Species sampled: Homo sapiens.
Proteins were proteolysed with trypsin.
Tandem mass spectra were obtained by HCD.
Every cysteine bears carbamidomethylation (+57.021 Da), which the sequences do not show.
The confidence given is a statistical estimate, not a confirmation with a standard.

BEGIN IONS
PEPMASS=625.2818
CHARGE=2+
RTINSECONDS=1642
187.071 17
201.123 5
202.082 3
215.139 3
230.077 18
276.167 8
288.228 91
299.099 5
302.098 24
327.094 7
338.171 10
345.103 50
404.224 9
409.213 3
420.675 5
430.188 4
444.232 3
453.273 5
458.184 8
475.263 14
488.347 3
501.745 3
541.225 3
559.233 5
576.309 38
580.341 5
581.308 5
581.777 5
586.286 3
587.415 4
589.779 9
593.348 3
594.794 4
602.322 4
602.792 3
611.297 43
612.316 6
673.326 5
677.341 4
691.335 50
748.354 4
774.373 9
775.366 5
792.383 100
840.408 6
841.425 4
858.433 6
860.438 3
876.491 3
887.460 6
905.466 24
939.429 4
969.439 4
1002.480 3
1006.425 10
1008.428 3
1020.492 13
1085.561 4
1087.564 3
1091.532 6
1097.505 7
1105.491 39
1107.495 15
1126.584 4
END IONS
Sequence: [Carbamyl]-DADLTDTAQTR 99%
Modifications: carbamylation on the N-terminus
Mass error: -7.3 ppm
Intensity explained: 52%
Bonds covered: 9 of 10
Protein: GDP-L-fucose synthase (GFUS, Q13630)
Species: Homo sapiens
Residues the ladder does not order: T10-R11
Annotated peaks: 792.383 = y7 | 691.335 = y6 | 345.103 = b3 | 576.309 = y5 | 905.466 = y8 | 230.077 = b2 | 187.071 = AD internal | 475.263 = y4 | 1020.492 = y9 | 774.373 = y7-H2O | 404.224 = y3 | 276.167 = y2 | 458.184 = b4 | 327.094 = b3-H2O | 887.460 = y8-H2O | 1091.532 = y10 | 559.233 = b5 | 673.326 = y6-H2O | 501.745 = y9-H2O(2+) | 444.232 = y8-H2O(2+) | 215.139 = LT internal | 1002.480 = y9-H2O | 202.082 = a2 | 541.225 = b5-H2O